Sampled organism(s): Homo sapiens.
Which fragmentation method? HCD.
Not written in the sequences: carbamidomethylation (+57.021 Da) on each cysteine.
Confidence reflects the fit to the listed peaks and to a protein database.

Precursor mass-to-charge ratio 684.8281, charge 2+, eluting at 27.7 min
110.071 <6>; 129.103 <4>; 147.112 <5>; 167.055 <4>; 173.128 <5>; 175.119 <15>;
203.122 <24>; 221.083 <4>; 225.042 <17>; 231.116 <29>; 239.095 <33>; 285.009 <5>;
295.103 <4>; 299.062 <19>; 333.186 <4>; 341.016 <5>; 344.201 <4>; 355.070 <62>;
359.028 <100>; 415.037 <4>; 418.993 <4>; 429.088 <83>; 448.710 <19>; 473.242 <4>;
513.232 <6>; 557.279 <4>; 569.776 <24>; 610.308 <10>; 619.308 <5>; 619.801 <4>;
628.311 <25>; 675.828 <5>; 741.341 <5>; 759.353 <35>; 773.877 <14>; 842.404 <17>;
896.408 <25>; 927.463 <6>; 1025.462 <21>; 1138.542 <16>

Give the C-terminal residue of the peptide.
R, arginine.

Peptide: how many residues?
Peptide length = 12 residues.

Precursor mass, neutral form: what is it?
Taking the proton mass 1.00728 off the m/z and then multiplying by 2 gives 1367.642 Da.

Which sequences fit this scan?
MVIEHMASHGTR, very high

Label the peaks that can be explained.
mz,ion
110.071,immonium H
175.119,y1
203.122,a2
231.116,b2
333.186,y3
344.201,b3
448.710,y8++
473.242,b4
513.232,y9++
557.279,y5
569.776,y10++
610.308,b5
619.308,y11++
628.311,y6
675.828,parent-H2O++
741.341,b6
759.353,y7
896.408,y8
1025.462,y9
1138.542,y10

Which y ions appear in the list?
y1, y3, y5, y6, y7, y8, y9, y10 and y11.

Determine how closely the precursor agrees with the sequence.
From the calculated m/z, 684.8292, an error of -1.6 ppm follows.

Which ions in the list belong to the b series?
b2, b3, b4, b5 and b6.

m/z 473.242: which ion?
m/z 473.242 is labelled b4, which refers to the first 4 residues (MVIE), charge 1+.